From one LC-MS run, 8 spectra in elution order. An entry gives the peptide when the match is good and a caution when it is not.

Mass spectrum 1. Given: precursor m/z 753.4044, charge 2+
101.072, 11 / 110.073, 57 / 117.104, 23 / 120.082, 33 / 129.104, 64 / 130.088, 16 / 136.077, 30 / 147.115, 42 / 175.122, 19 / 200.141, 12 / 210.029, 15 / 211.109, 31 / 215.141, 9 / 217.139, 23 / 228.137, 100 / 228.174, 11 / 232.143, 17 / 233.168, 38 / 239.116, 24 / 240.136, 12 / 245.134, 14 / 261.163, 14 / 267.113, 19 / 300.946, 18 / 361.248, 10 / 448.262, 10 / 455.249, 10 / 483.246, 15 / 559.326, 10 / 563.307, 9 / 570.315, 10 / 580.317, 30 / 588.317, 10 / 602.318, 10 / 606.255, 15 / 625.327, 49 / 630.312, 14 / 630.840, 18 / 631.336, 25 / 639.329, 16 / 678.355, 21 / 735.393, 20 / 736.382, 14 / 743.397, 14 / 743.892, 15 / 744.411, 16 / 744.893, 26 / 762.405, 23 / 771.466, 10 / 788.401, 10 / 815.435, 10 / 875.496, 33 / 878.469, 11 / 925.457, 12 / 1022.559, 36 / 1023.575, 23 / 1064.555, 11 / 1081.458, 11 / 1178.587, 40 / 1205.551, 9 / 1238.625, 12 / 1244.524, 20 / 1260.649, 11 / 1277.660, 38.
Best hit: MLTHFLAQSDTIK as its M+1 isotope (secure)
Mods: none
Calculated monoisotopic mass: 1503.7755 Da
Backbone bonds with an ion: 8 of 12
Peak identities:
101.072, 11 imm(Q) / 110.073, 57 imm(H) / 117.104, 23 ? / 120.082, 33 imm(F) / 129.104, 64 y1-H2O / 130.088, 16 y1-NH3 / 136.077, 30 ? / 147.115, 42 y1 / 175.122, 19 ? / 200.141, 12 ? / 210.029, 15 ? / 211.109, 31 ? / 215.141, 9 ? / 217.139, 23 a2 / 228.137, 100 ? / 228.174, 11 ? / 232.143, 17 ? / 233.168, 38 ? / 239.116, 24 ? / 240.136, 12 ? / 245.134, 14 b2 / 261.163, 14 ? / 267.113, 19 ? / 300.946, 18 ? / 361.248, 10 y3 / 448.262, 10 ? / 455.249, 10 a4 / 483.246, 15 b4 / 559.326, 10 ? / 563.307, 9 y5 / 570.315, 10 ? / 580.317, 30 y10++ / 588.317, 10 ? / 602.318, 10 a5 / 606.255, 15 ? / 625.327, 49 ? / 630.312, 14 b5 / 630.840, 18 y11++ / 631.336, 25 y11++ isotope / 639.329, 16 ? / 678.355, 21 ? / 735.393, 20 ? / 736.382, 14 ? / 743.397, 14 b6 / 743.892, 15 precursor-H2O++ / 744.411, 16 ? / 744.893, 26 ? / 762.405, 23 y7 / 771.466, 10 ? / 788.401, 10 ? / 815.435, 10 ? / 875.496, 33 y8 / 878.469, 11 ? / 925.457, 12 b8-NH3 / 1022.559, 36 y9 / 1023.575, 23 ? / 1064.555, 11 ? / 1081.458, 11 ? / 1178.587, 40 ? / 1205.551, 9 ? / 1238.625, 12 ? / 1244.524, 20 ? / 1260.649, 11 ? / 1277.660, 38 ?.

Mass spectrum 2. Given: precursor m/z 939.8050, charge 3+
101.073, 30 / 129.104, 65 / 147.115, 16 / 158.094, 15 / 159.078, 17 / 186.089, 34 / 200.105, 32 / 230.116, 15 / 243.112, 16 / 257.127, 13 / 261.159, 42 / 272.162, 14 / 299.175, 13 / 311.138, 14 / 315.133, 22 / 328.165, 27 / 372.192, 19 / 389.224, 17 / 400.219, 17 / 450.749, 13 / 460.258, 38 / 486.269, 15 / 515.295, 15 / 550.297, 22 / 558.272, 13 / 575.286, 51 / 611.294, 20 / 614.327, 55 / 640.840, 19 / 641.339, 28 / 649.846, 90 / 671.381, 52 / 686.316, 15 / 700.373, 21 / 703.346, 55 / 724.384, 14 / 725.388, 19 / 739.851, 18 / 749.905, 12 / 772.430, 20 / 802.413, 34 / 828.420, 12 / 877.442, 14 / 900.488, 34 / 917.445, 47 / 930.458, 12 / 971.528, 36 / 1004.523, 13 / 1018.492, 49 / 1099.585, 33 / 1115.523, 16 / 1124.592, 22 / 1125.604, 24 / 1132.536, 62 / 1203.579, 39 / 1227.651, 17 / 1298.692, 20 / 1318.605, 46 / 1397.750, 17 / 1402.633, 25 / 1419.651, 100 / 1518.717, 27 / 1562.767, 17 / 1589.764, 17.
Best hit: SALKDGVTQAQQAVTDANTDVQDAQNK as its M+1 isotope (secure)
Mods: none
Calculated monoisotopic mass: 2815.3584 Da
Backbone bonds with an ion: 21 of 26
Peak identities:
101.073, 30 imm(Q) / 129.104, 65 y1-H2O / 147.115, 16 y1 / 158.094, 15 int. AN-CO / 159.078, 17 b2 / 186.089, 34 int. AN / 200.105, 32 int. QA / 230.116, 15 int. TQ / 243.112, 16 int. QN / 257.127, 13 int. QQ / 261.159, 42 y2 / 272.162, 14 b3 / 299.175, 13 int. QAV / 311.138, 14 ? / 315.133, 22 int. QDA / 328.165, 27 int. QAQ / 372.192, 19 y3-NH3 / 389.224, 17 ? / 400.219, 17 ? / 450.749, 13 b9++ / 460.258, 38 y4 / 486.269, 15 b10++ / 515.295, 15 ? / 550.297, 22 b11++ / 558.272, 13 ? / 575.286, 51 y5 / 611.294, 20 ? / 614.327, 55 b12++ / 640.840, 19 b13-H2O++ / 641.339, 28 b13-NH3++ / 649.846, 90 b13++ / 671.381, 52 b7 / 686.316, 15 y6-NH3 / 700.373, 21 ? / 703.346, 55 y6 / 724.384, 14 ? / 725.388, 19 ? / 739.851, 18 ? / 749.905, 12 b15++ / 772.430, 20 b8 / 802.413, 34 y7 / 828.420, 12 ? / 877.442, 14 ? / 900.488, 34 b9 / 917.445, 47 y8 / 930.458, 12 ? / 971.528, 36 b10 / 1004.523, 13 ? / 1018.492, 49 y9 / 1099.585, 33 b11 / 1115.523, 16 ? / 1124.592, 22 ? / 1125.604, 24 ? / 1132.536, 62 y10 / 1203.579, 39 y11 / 1227.651, 17 b12 / 1298.692, 20 b13 / 1318.605, 46 y12 / 1397.750, 17 b14 / 1402.633, 25 y13-NH3 / 1419.651, 100 y13 / 1518.717, 27 y14 / 1562.767, 17 ? / 1589.764, 17 y15.

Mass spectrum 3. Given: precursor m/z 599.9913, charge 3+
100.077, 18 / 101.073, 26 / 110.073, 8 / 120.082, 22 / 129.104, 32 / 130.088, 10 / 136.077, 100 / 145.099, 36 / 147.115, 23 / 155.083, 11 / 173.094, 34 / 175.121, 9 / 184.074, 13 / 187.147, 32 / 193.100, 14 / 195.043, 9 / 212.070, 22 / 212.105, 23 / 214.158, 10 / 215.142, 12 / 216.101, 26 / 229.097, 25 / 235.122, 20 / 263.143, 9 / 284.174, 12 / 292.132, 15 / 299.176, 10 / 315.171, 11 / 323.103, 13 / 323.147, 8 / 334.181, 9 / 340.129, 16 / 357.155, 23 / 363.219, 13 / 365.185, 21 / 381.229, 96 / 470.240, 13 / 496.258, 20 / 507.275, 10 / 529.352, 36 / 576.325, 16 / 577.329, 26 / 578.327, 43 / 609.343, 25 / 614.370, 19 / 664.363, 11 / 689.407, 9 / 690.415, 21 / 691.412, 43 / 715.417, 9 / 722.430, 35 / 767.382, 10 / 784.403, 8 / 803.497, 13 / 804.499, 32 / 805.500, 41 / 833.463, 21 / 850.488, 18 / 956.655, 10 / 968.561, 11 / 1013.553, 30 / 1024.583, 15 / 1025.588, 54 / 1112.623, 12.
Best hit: NNQISQVYQLLDPHK as its M+1 isotope (secure)
Mods: none
Calculated monoisotopic mass: 1795.9217 Da
Backbone bonds with an ion: 12 of 14
Peak identities:
100.077, 18 ? / 101.073, 26 imm(Q) / 110.073, 8 imm(H) / 120.082, 22 ? / 129.104, 32 y1-H2O / 130.088, 10 y1-NH3 / 136.077, 100 imm(Y) / 145.099, 36 ? / 147.115, 23 y1 / 155.083, 11 ? / 173.094, 34 ? / 175.121, 9 ? / 184.074, 13 ? / 187.147, 32 ? / 193.100, 14 ? / 195.043, 9 ? / 212.070, 22 b2-NH3 / 212.105, 23 ? / 214.158, 10 ? / 215.142, 12 ? / 216.101, 26 ? / 229.097, 25 b2 / 235.122, 20 ? / 263.143, 9 ? / 284.174, 12 y2 / 292.132, 15 ? / 299.176, 10 ? / 315.171, 11 int. SQV / 323.103, 13 ? / 323.147, 8 ? / 334.181, 9 ? / 340.129, 16 b3-NH3 / 357.155, 23 b3 / 363.219, 13 y3-H2O / 365.185, 21 ? / 381.229, 96 y3 / 470.240, 13 b4 / 496.258, 20 y4 / 507.275, 10 y8++ / 529.352, 36 ? / 576.325, 16 ? / 577.329, 26 ? / 578.327, 43 ? / 609.343, 25 y5 / 614.370, 19 ? / 664.363, 11 y11++ / 689.407, 9 ? / 690.415, 21 ? / 691.412, 43 ? / 715.417, 9 ? / 722.430, 35 y6 / 767.382, 10 b7-NH3 / 784.403, 8 b7 / 803.497, 13 ? / 804.499, 32 ? / 805.500, 41 ? / 833.463, 21 y7-NH3 / 850.488, 18 y7 / 956.655, 10 ? / 968.561, 11 ? / 1013.553, 30 y8 / 1024.583, 15 ? / 1025.588, 54 ? / 1112.623, 12 y9.

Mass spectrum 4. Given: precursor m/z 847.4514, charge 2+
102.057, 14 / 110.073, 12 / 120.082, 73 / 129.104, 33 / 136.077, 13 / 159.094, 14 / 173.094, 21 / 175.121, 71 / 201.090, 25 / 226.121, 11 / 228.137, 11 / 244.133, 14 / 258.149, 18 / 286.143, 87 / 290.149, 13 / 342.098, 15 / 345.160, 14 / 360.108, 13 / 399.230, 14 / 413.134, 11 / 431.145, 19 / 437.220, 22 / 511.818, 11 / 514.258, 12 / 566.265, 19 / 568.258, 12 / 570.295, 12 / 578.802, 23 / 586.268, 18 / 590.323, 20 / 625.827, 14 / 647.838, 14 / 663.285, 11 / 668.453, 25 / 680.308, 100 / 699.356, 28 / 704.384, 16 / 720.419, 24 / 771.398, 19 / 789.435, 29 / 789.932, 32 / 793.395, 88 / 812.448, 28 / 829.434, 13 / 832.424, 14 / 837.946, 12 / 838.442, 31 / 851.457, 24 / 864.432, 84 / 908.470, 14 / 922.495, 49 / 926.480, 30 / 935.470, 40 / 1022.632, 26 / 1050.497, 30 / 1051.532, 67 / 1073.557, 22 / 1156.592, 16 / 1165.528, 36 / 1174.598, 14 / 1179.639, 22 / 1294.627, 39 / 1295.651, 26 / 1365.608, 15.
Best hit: DGLLDKEAMSTLIMR as its M+1 isotope (secure)
Mods: none
Calculated monoisotopic mass: 1691.8586 Da
Backbone bonds with an ion: 9 of 14
Peak identities:
102.057, 14 imm(E) / 110.073, 12 ? / 120.082, 73 ? / 129.104, 33 ? / 136.077, 13 ? / 159.094, 14 ? / 173.094, 21 ? / 175.121, 71 y1 / 201.090, 25 ? / 226.121, 11 ? / 228.137, 11 ? / 244.133, 14 ? / 258.149, 18 a3 / 286.143, 87 b3 / 290.149, 13 ? / 342.098, 15 ? / 345.160, 14 ? / 360.108, 13 ? / 399.230, 14 b4 / 413.134, 11 ? / 431.145, 19 ? / 437.220, 22 ? / 511.818, 11 ? / 514.258, 12 b5 / 566.265, 19 ? / 568.258, 12 ? / 570.295, 12 ? / 578.802, 23 ? / 586.268, 18 ? / 590.323, 20 y10++ / 625.827, 14 ? / 647.838, 14 y11++ / 663.285, 11 ? / 668.453, 25 ? / 680.308, 100 ? / 699.356, 28 ? / 704.384, 16 y12++ / 720.419, 24 y6 / 771.398, 19 b7 / 789.435, 29 y14++ / 789.932, 32 y14++ isotope / 793.395, 88 ? / 812.448, 28 ? / 829.434, 13 ? / 832.424, 14 ? / 837.946, 12 precursor-H2O++ / 838.442, 31 precursor-NH3++ / 851.457, 24 y7 / 864.432, 84 ? / 908.470, 14 ? / 922.495, 49 y8 / 926.480, 30 ? / 935.470, 40 ? / 1022.632, 26 ? / 1050.497, 30 ? / 1051.532, 67 y9 / 1073.557, 22 ? / 1156.592, 16 ? / 1165.528, 36 ? / 1174.598, 14 ? / 1179.639, 22 y10 / 1294.627, 39 ? / 1295.651, 26 ? / 1365.608, 15 ?.

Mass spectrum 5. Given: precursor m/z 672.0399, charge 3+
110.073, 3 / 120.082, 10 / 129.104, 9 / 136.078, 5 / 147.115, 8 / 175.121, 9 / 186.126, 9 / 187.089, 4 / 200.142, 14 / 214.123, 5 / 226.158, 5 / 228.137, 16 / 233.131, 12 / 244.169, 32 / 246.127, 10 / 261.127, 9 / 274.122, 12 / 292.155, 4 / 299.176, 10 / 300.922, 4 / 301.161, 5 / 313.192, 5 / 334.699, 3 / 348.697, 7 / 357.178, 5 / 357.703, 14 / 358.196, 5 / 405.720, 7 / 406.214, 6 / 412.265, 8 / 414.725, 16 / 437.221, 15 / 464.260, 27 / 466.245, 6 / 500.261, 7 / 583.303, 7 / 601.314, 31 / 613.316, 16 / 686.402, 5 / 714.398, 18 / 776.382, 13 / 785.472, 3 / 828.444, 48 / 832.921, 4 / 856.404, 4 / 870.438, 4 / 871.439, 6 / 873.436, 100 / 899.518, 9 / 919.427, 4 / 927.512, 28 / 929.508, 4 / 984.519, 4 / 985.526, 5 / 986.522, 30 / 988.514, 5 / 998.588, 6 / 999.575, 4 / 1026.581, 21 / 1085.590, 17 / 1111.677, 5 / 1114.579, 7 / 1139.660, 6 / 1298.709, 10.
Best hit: RASANTINVVLPYFGYAR as its M+2 isotope (secure)
Mods: none
Calculated monoisotopic mass: 2011.0639 Da
Backbone bonds with an ion: 11 of 17
Peak identities:
110.073, 3 ? / 120.082, 10 imm(F) / 129.104, 9 ? / 136.078, 5 imm(Y) / 147.115, 8 ? / 175.121, 9 y1 / 186.126, 9 int. NV-CO / 187.089, 4 ? / 200.142, 14 int. IN-CO / 214.123, 5 int. NV / 226.158, 5 ? / 228.137, 16 int. IN / 233.131, 12 int. PY-CO / 244.169, 32 ? / 246.127, 10 ? / 261.127, 9 int. PY / 274.122, 12 ? / 292.155, 4 b6-H2O++ / 299.176, 10 ? / 300.922, 4 ? / 301.161, 5 b6++ / 313.192, 5 int. NVV / 334.699, 3 ? / 348.697, 7 b7-H2O++ / 357.178, 5 ? / 357.703, 14 b7++ / 358.196, 5 ? / 405.720, 7 b8-H2O++ / 406.214, 6 b8-NH3++ / 412.265, 8 ? / 414.725, 16 b8++ / 437.221, 15 y7++ / 464.260, 27 b9++ / 466.245, 6 y4 / 500.261, 7 b5 / 583.303, 7 b6-H2O / 601.314, 31 b6 / 613.316, 16 y5 / 686.402, 5 a7 / 714.398, 18 b7 / 776.382, 13 y6 / 785.472, 3 ? / 828.444, 48 b8 / 832.921, 4 ? / 856.404, 4 y7-NH3 / 870.438, 4 ? / 871.439, 6 ? / 873.436, 100 y7 / 899.518, 9 a9 / 919.427, 4 ? / 927.512, 28 b9 / 929.508, 4 ? / 984.519, 4 ? / 985.526, 5 ? / 986.522, 30 y8 / 988.514, 5 ? / 998.588, 6 a10 / 999.575, 4 ? / 1026.581, 21 b10 / 1085.590, 17 y9 / 1111.677, 5 a11 / 1114.579, 7 ? / 1139.660, 6 b11 / 1298.709, 10 y11.

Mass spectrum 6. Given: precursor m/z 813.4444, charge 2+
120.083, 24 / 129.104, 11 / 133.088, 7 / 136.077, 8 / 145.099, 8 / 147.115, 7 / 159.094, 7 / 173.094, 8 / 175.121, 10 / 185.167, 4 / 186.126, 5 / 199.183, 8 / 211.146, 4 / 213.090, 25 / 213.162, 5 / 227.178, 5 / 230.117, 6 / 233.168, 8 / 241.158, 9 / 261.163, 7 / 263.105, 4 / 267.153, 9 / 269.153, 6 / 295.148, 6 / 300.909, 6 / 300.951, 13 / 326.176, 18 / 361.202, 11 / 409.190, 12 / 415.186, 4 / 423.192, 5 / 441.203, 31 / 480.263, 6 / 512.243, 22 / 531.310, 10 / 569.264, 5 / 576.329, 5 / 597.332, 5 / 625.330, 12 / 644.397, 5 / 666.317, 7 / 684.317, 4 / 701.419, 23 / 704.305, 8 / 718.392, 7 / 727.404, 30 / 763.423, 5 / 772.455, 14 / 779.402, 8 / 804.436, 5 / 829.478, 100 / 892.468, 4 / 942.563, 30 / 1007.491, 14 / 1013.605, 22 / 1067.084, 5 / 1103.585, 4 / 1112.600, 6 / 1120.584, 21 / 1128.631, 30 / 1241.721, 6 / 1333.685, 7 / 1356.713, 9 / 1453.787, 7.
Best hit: ATPDLDAIGAGLGIWR (secure)
Mods: none
Calculated monoisotopic mass: 1624.8573 Da
Error: +10.4 ppm
Backbone bonds with an ion: 12 of 15
Peak identities:
120.083, 24 ? / 129.104, 11 ? / 133.088, 7 ? / 136.077, 8 ? / 145.099, 8 a2 / 147.115, 7 ? / 159.094, 7 imm(W) / 173.094, 8 b2 / 175.121, 10 y1 / 185.167, 4 ? / 186.126, 5 ? / 199.183, 8 ? / 211.146, 4 ? / 213.090, 25 int. PD / 213.162, 5 ? / 227.178, 5 ? / 230.117, 6 ? / 233.168, 8 ? / 241.158, 9 ? / 261.163, 7 ? / 263.105, 4 ? / 267.153, 9 ? / 269.153, 6 ? / 295.148, 6 ? / 300.909, 6 ? / 300.951, 13 ? / 326.176, 18 int. PDL / 361.202, 11 y2 / 409.190, 12 ? / 415.186, 4 int. DLDA / 423.192, 5 ? / 441.203, 31 int. PDLD / 480.263, 6 ? / 512.243, 22 int. PDLDA / 531.310, 10 y4 / 569.264, 5 ? / 576.329, 5 ? / 597.332, 5 ? / 625.330, 12 int. PDLDAI / 644.397, 5 y5 / 666.317, 7 b7-H2O / 684.317, 4 ? / 701.419, 23 y6 / 704.305, 8 ? / 718.392, 7 y14-H2O++ / 727.404, 30 y14++ / 763.423, 5 ? / 772.455, 14 y7 / 779.402, 8 b8-H2O / 804.436, 5 precursor-H2O++ / 829.478, 100 y8 / 892.468, 4 ? / 942.563, 30 y9 / 1007.491, 14 ? / 1013.605, 22 y10 / 1067.084, 5 ? / 1103.585, 4 ? / 1112.600, 6 ? / 1120.584, 21 ? / 1128.631, 30 y11 / 1241.721, 6 y12 / 1333.685, 7 ? / 1356.713, 9 ? / 1453.787, 7 y14.

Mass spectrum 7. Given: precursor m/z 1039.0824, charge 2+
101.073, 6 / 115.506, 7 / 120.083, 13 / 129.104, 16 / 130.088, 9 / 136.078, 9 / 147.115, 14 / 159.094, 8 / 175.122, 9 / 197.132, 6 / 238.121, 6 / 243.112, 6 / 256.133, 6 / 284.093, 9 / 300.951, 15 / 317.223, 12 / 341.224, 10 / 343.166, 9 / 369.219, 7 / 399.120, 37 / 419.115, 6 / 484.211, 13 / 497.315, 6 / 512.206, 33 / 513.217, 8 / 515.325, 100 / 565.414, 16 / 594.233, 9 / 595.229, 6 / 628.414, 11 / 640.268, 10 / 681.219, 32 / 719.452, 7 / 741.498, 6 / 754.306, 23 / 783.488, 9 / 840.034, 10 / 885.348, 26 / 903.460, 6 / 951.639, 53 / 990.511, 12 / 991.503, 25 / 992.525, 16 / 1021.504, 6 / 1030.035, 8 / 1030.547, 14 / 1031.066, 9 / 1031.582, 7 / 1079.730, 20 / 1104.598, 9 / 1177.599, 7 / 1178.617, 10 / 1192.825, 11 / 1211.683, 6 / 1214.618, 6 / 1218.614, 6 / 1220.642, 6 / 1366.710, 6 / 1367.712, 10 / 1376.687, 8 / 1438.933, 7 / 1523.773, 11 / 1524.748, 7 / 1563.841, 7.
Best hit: DN[Ammonia-loss]ADLQNMLKPILIPTGIK (favoured)
Peak identities:
101.073, 6 imm(Q) / 115.506, 7 ? / 120.083, 13 ? / 129.104, 16 y1-H2O / 130.088, 9 y1-NH3 / 136.078, 9 ? / 147.115, 14 y1 / 159.094, 8 ? / 175.122, 9 ? / 197.132, 6 ? / 238.121, 6 int. PTG-H2O / 243.112, 6 int. QN / 256.133, 6 int. PTG / 284.093, 9 b3 / 300.951, 15 ? / 317.223, 12 y3 / 341.224, 10 ? / 343.166, 9 ? / 369.219, 7 int. IPTG / 399.120, 37 b4 / 419.115, 6 ? / 484.211, 13 a5 / 497.315, 6 y5-H2O / 512.206, 33 b5 / 513.217, 8 ? / 515.325, 100 y5 / 565.414, 16 ? / 594.233, 9 ? / 595.229, 6 ? / 628.414, 11 y6 / 640.268, 10 b6 / 681.219, 32 ? / 719.452, 7 y13++ / 741.498, 6 y7 / 754.306, 23 b7 / 783.488, 9 y14++ / 840.034, 10 y15++ / 885.348, 26 b8 / 903.460, 6 ? / 951.639, 53 y9 / 990.511, 12 ? / 991.503, 25 ? / 992.525, 16 ? / 1021.504, 6 ? / 1030.035, 8 ? / 1030.547, 14 ? / 1031.066, 9 ? / 1031.582, 7 ? / 1079.730, 20 y10 / 1104.598, 9 ? / 1177.599, 7 ? / 1178.617, 10 ? / 1192.825, 11 y11 / 1211.683, 6 ? / 1214.618, 6 ? / 1218.614, 6 ? / 1220.642, 6 ? / 1366.710, 6 ? / 1367.712, 10 ? / 1376.687, 8 ? / 1438.933, 7 ? / 1523.773, 11 ? / 1524.748, 7 ? / 1563.841, 7 ?.

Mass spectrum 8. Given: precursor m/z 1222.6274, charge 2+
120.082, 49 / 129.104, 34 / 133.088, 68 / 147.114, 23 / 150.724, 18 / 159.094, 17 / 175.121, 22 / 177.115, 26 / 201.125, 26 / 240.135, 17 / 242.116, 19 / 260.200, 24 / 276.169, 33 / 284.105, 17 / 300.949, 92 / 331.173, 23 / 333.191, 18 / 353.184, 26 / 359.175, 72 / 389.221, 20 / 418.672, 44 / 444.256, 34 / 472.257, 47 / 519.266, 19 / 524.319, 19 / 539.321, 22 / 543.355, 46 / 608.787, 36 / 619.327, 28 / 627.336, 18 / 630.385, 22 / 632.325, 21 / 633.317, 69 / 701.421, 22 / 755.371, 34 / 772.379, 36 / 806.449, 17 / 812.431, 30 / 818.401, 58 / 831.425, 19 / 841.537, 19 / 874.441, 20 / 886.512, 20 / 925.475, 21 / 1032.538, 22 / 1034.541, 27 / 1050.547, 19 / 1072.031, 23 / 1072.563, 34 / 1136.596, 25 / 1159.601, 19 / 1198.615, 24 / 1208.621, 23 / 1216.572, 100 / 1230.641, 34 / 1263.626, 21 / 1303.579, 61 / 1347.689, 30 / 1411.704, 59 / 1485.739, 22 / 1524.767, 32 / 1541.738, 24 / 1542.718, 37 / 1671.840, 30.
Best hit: WNPFNIFIGM[Oxidation]ASYGQASPSVIK as its M+1 isotope (secure)
Mods: oxidation on M10
Calculated monoisotopic mass: 2442.2042 Da
Backbone bonds with an ion: 11 of 21
Peak identities:
120.082, 49 imm(F) / 129.104, 34 y1-H2O / 133.088, 68 ? / 147.114, 23 y1 / 150.724, 18 ? / 159.094, 17 imm(W) / 175.121, 22 ? / 177.115, 26 ? / 201.125, 26 ? / 240.135, 17 ? / 242.116, 19 ? / 260.200, 24 y2 / 276.169, 33 ? / 284.105, 17 b2-NH3 / 300.949, 92 ? / 331.173, 23 ? / 333.191, 18 ? / 353.184, 26 ? / 359.175, 72 int. NPF / 389.221, 20 ? / 418.672, 44 ? / 444.256, 34 ? / 472.257, 47 int. PFNI / 519.266, 19 ? / 524.319, 19 ? / 539.321, 22 ? / 543.355, 46 y5 / 608.787, 36 ? / 619.327, 28 int. PFNIF / 627.336, 18 ? / 630.385, 22 y6 / 632.325, 21 ? / 633.317, 69 ? / 701.421, 22 y7 / 755.371, 34 ? / 772.379, 36 b6 / 806.449, 17 ? / 812.431, 30 ? / 818.401, 58 ? / 831.425, 19 ? / 841.537, 19 ? / 874.441, 20 ? / 886.512, 20 y9 / 925.475, 21 ? / 1032.538, 22 b8 / 1034.541, 27 ? / 1050.547, 19 ? / 1072.031, 23 y20++ / 1072.563, 34 ? / 1136.596, 25 y11 / 1159.601, 19 ? / 1198.615, 24 ? / 1208.621, 23 ? / 1216.572, 100 ? / 1230.641, 34 ? / 1263.626, 21 ? / 1303.579, 61 ? / 1347.689, 30 y14-CH4SO / 1411.704, 59 y14 / 1485.739, 22 ? / 1524.767, 32 y15 / 1541.738, 24 ? / 1542.718, 37 ? / 1671.840, 30 y16.

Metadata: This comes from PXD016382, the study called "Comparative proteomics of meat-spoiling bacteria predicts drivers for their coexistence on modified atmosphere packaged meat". Conditions of this sample: material: bacterial cells; medium: meat simulation medium; time: exponential growth phase. The sample was digested using trypsin. Recorded with HCD fragmentation (instrument: Q Exactive HF-X).